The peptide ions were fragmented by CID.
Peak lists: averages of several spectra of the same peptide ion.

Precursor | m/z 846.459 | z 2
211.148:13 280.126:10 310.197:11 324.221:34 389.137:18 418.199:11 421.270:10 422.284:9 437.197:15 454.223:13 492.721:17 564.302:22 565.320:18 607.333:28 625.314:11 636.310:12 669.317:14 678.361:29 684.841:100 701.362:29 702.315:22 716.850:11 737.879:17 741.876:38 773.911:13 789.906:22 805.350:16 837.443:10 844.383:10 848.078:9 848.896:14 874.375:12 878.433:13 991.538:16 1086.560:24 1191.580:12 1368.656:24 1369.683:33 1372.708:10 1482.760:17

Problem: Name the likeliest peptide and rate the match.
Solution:
1. LPLPADAAELHGFAAAK (prob. 99%)

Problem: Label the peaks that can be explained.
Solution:
211.148: b2
324.221: b3
421.270: b4
564.302: y6
607.333: b6
636.310: y13^2
678.361: b7
684.841: y14^2
701.362: y7
737.879: b15^2
789.906: y16^2
837.443: precursor-H2O^2
878.433: b9
991.538: b10
1368.656: y14

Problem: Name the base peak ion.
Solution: m/z 684.841 = y14^2; the last 14 residues (PADAAELHGFAAAK), charge 2+.

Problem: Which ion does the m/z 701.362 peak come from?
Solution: The ion observed at m/z 701.362 is y7. It represents the last 7 residues (HGFAAAK), charge 1+.